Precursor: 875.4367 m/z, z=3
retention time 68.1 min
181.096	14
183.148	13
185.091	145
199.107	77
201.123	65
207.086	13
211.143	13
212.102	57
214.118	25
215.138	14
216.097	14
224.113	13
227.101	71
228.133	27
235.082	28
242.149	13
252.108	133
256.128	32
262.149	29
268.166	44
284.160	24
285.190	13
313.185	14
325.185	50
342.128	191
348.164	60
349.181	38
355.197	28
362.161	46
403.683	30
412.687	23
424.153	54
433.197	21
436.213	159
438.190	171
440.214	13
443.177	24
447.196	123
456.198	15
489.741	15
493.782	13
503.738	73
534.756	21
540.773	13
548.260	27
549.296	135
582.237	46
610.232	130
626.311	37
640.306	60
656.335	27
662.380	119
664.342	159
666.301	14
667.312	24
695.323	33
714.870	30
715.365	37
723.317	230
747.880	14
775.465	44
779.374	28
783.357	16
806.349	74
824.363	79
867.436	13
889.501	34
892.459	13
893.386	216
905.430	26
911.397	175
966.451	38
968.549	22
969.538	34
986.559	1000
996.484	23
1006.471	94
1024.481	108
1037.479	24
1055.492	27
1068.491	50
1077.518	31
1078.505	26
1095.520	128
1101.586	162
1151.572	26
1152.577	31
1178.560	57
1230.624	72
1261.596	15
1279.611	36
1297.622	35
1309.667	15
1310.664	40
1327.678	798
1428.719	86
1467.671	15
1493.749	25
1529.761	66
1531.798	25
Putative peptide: [Carbamidomethyl]-GHGDWITSLATTPEDPNLLLSSSR [55%] / GH[Carbamidomethyl]GDWITSLATTPEDPNLLLSSSR [20%]
Neutral mass: 2623.288 Da
What each peak is (best match):
181.096 → internal TP-H2O
199.107 → internal TP
201.123 → internal SL
212.102 → internal PN
215.138 → internal IT
224.113 → a2
227.101 → internal PE
228.133 → internal NL
252.108 → b2
262.149 → y2
325.185 → internal PNL
342.128 → internal PED
349.181 → y3
362.161 → b6²⁺
403.683 → b7-H2O²⁺
412.687 → b7²⁺
424.153 → b4
436.213 → y4
440.214 → internal DPNL
443.177 → internal TPED
447.196 → b8-H2O²⁺
456.198 → b8²⁺
493.782 → y9²⁺
503.738 → b9-H2O²⁺
548.260 → b10²⁺
549.296 → y5
582.237 → a5
610.232 → b5
640.306 → b12-H2O²⁺
662.380 → y6
664.342 → y12²⁺
695.323 → a6
714.870 → y13²⁺
715.365 → y13²⁺ 13C
723.317 → b6
775.465 → y7
806.349 → b7-H2O
824.363 → b7
889.501 → y8
892.459 → y17-NH3²⁺
893.386 → b8-H2O
911.397 → b8
968.549 → y9-H2O
969.538 → y9-NH3
986.559 → y9
996.484 → a9
1006.471 → b9-H2O
1024.481 → b9
1077.518 → b10-H2O
1095.520 → b10
1101.586 → y10
1178.560 → b11-H2O
1230.624 → y11
1279.611 → b12-H2O
1297.622 → b12
1309.667 → y12-H2O
1310.664 → y12-NH3
1327.678 → y12
1428.719 → y13
1529.761 → y14

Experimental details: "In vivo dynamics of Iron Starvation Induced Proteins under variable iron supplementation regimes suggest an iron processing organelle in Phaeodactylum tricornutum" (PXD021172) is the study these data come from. The biological source of the sample is Phaeodactylum tricornutum. Sample conditions: material: cells. The proteins underwent trypsin digestion. Data acquired on Q Exactive Plus.